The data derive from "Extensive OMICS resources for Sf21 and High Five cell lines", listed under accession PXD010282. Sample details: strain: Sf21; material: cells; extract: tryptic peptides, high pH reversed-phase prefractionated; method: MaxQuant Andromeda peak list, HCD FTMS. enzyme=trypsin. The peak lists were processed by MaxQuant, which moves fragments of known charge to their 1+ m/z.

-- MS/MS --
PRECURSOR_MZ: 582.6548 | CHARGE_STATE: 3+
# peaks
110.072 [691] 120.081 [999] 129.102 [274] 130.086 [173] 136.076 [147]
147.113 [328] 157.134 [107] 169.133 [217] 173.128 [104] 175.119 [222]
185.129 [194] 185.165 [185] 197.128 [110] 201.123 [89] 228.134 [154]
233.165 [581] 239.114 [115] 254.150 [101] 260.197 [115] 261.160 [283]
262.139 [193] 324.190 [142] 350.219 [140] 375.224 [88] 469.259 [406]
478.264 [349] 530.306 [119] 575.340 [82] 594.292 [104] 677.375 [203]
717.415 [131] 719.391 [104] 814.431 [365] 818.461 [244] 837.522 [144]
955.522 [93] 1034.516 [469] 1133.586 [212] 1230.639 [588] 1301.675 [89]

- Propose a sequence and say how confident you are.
  FLLAAPVGYHFANGIR
Posterior probability: 99%

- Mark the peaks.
  immonium H = 110.072, immonium F = 120.081, immonium Y = 136.076, internal LA-CO = 157.134, internal PV-CO = 169.133, y1 = 175.119, internal LA = 185.129, internal PV = 197.128, a2 = 233.165, internal PVG = 254.150, b2 = 261.160, y5 = 530.306, y6 = 677.375, y7 = 814.431, y9 = 1034.516, y10 = 1133.586, y11 = 1230.639, y12 = 1301.675